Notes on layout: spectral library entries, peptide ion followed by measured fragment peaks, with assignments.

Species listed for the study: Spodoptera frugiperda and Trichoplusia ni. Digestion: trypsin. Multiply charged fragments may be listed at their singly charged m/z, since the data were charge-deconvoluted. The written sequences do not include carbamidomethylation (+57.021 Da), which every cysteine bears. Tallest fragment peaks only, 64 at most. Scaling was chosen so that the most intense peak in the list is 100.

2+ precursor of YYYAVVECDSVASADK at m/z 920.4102
136.0763	42	imm. Y
141.3447	5	?
147.1135	6	y1
192.4768	6	?
207.1147	7	internal-YA-CO
215.1391	6	?
221.2199	5	?
235.1078	13	internal-YA
291.4588	5	?
299.1392	66	a2
327.1329	76	b2
334.1769	11	internal-YAV
398.1740	11	internal-YYA
420.2072	19	y4
474.1967	6	?
490.1972	39	b3
491.2487	32	y5
561.2371	10	b4
582.2189	8	?
677.3502	9	y7
792.3666	7	y8
952.4059	11	y9
1081.4492	49	y10
1180.5168	100	y11
1279.5957	18	y12
1280.5682	8	?
1350.6184	18	y13
Conf.: almost certain, 99%

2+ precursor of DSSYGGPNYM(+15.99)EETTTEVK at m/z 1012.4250
129.1022	7	y1-H2O
130.0499	6	?
130.0862	14	y1-NH3
136.0759	91	imm. Y
147.0766	7	?
147.1133	38	y1
167.0805	5	?
184.1088	7	internal-PN-CO
185.0558	16	b2-H2O
203.0662	14	b2
212.1026	34	internal-PN
223.1074	22	internal-SY-CO
234.1087	8	?
244.0935	5	?
246.1807	49	y2
251.1028	6	internal-SY
254.0772	37	?
269.1256	14	internal-GPN
272.0879	94	b3-H2O
281.1230	6	?
290.1011	18	b3
309.1224	6	?
357.2134	7	y3-H2O
375.1673	16	internal-PNY
375.2251	26	y3
393.1397	6	?
407.1572	6	?
425.1652	6	?
435.1508	7	b4-H2O
444.1878	17	?
472.1825	15	?
476.2757	35	y4
489.2097	8	?
522.2027	9	internal-PNYM(+15.99)
531.1840	6	?
567.2005	11	b6
577.3203	51	y5
636.2481	5	?
655.2591	5	?
678.3693	72	y6
730.3375	7	?
807.4087	48	y7
918.4446	17	y8-H2O
936.4521	100	y8
1019.4894	78	y9-CH4SO
1067.4557	5	?
1083.4889	93	y9
1182.5513	73	y10-CH4SO
1246.5448	54	y10
1256.5304	6	?
1296.5968	8	y11-CH4SO
1360.5880	33	y11
1371.5767	6	?
1393.6421	37	y12-CH4SO
1394.6660	31	?
1440.6179	16	y12-NH3
1450.6675	57	y13-CH4SO
1457.6482	98	y12
1457.6731	68	?
1490.6660	6	?
1507.6866	89	y14-CH4SO
1514.6696	67	y13
1553.7074	5	?
1571.6941	90	y14
Conf.: almost certain, 99%